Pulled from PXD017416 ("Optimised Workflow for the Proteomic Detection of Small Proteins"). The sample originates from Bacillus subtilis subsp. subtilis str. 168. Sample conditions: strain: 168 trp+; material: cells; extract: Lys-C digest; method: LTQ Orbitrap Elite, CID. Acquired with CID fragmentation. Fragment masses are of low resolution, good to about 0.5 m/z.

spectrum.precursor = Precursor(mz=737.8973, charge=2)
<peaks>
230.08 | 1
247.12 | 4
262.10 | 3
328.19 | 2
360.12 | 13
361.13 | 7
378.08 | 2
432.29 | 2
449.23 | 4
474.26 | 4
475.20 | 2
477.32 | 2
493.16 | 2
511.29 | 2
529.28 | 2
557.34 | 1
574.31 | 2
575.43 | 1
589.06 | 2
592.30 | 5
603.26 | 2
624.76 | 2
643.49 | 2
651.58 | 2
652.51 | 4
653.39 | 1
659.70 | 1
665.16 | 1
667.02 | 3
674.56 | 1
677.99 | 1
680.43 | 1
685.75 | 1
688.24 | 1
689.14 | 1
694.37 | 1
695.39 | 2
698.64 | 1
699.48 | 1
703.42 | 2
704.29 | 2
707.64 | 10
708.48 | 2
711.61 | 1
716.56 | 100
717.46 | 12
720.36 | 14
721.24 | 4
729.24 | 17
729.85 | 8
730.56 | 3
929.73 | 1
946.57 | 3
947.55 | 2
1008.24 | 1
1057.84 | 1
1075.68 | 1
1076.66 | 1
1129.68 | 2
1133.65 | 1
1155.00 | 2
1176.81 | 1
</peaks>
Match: VGAATETELK[+43.0058]ERK
Estimated confidence: 0.70
Next best: VGAATETELKERK[+43.0058] (0.10); none of these (0.20)
Protein: Chaperonin GroEL (groEL, P28598)
Position in protein: 379-391
Marked peaks (first sequence):
<peaks>
230.08 | 1 unknown
247.12 | 4 unknown
262.10 | 3 unknown
328.19 | 2 unknown
360.12 | 13 unknown
361.13 | 7 unknown
378.08 | 2 unknown
432.29 | 2 unknown
449.23 | 4 unknown
474.26 | 4 unknown
475.20 | 2 unknown
477.32 | 2 unknown
493.16 | 2 unknown
511.29 | 2 unknown
529.28 | 2 unknown
557.34 | 1 unknown
574.31 | 2 unknown
575.43 | 1 unknown
589.06 | 2 unknown
592.30 | 5 unknown
603.26 | 2 unknown
624.76 | 2 unknown
643.49 | 2 unknown
651.58 | 2 unknown
652.51 | 4 unknown
653.39 | 1 unknown
659.70 | 1 unknown
665.16 | 1 unknown
667.02 | 3 unknown
674.56 | 1 unknown
677.99 | 1 unknown
680.43 | 1 unknown
685.75 | 1 unknown
688.24 | 1 unknown
689.14 | 1 unknown
694.37 | 1 unknown
695.39 | 2 unknown
698.64 | 1 unknown
699.48 | 1 unknown
703.42 | 2 unknown
704.29 | 2 unknown
707.64 | 10 unknown
708.48 | 2 unknown
711.61 | 1 unknown
716.56 | 100 y5
717.46 | 12 y5 isotope
720.36 | 14 unknown
721.24 | 4 unknown
729.24 | 17 unknown
729.85 | 8 unknown
730.56 | 3 unknown
929.73 | 1 unknown
946.57 | 3 y7
947.55 | 2 y7 isotope
1008.24 | 1 unknown
1057.84 | 1 unknown
1075.68 | 1 unknown
1076.66 | 1 unknown
1129.68 | 2 unknown
1133.65 | 1 unknown
1155.00 | 2 unknown
1176.81 | 1 unknown
</peaks>